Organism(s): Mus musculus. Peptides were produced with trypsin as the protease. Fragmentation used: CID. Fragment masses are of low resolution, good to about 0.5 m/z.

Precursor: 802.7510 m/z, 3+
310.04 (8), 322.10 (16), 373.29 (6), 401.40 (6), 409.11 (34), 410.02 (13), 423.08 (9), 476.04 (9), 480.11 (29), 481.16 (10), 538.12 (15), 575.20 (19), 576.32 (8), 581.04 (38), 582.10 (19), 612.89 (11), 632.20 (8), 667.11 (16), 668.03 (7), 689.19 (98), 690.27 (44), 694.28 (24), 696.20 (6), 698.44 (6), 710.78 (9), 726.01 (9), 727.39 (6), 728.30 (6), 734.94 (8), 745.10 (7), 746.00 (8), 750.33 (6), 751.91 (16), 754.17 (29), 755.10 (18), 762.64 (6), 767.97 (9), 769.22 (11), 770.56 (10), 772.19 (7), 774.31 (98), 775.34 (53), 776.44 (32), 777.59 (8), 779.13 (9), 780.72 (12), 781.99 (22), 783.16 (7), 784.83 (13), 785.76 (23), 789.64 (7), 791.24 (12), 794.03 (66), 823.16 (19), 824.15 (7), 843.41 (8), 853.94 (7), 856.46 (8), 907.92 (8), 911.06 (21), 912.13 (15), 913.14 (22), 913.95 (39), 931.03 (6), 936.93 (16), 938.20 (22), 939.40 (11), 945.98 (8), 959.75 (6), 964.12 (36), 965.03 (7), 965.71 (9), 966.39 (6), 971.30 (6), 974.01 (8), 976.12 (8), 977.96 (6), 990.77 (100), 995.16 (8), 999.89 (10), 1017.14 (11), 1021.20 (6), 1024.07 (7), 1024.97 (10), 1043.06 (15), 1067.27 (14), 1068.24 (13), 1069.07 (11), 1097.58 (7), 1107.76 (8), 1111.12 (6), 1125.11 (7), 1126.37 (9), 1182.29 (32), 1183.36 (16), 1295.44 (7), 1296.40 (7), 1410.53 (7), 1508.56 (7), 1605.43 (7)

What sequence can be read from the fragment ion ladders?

Precursor m/z = 802.7510, charge = 3+, neutral mass = 2405.231 Da.

The y ions, taken from the C-terminus, build up from water plus a proton (19.018):
y2 322.10: +303.08 = a gap that fits F + R, or M(+15.99) + R (order open)
y3 409.11: +87.01 = S
y4 480.11: +71.00 = A
y5 581.04: +100.93 = T
y6 694.28: +113.24 = L/I
y7 823.16: +128.88 = E
y8 938.20: +115.04 = D
y9 1067.27: +129.07 = E
y10 1182.29: +115.02 = D
y11 1295.44: +113.15 = L/I
y12 1410.53: +115.09 = D
From the last y ion to the whole peptide (MH+): 995.71 = unidentified residues

Start at 1.007 (a proton) and follow the b series from the N-terminus:
b2 476.04: +475.03 = a gap that fits D + M, or F + V, or M(+15.99) + V, after taking off the terminal +229.16 (order open)
b3 575.20: +99.16 = V
b4 632.20: +57.00 = G
b5 689.19: +56.99 = G

Joining the ladders at b 689.19 and y 1410.53: 307.53 = a gap that fits C(+57.02) + F, or C(+57.02) + M(+15.99) (order open)

That gives (475.03 Da)VGG(307.53 Da)DLDEDELTAS(303.08 Da); these steps do not settle the rest. L is written for L/I.

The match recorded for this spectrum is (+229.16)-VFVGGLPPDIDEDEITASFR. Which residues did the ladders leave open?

Gap 475.03 -> (+229.16)-VF (475.300)
Gap 307.53 -> LPP (307.190)
Gap 303.08 -> FR (303.170)
The peptide's calculated mass is 2405.232 Da.

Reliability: firm, 99%
Identified fragments:
  322.10 y2
  409.11 y3
  480.11 y4
  581.04 y5
  694.28 y6
  823.16 y7
  938.20 y8
  1067.27 y9
  1182.29 y10
  1295.44 y11
  1410.53 y12
  754.17 y13²⁺
  965.71 y18²⁺
  476.04 b2
  575.20 b3
  632.20 b4
  689.19 b5
  612.89 b10²⁺
  734.94 b12²⁺
  913.95 b15²⁺
  964.12 b16²⁺
  999.89 b17²⁺
  1043.06 b18²⁺
  726.01 b12-H2O²⁺
  774.31 a6
  410.02 y3 iso1
  481.16 y4 iso1
  576.32 b3 iso1
  582.10 y5 iso1
  690.27 b5 iso1
  824.15 y7 iso1
  1183.36 y10 iso1
  1296.40 y11 iso1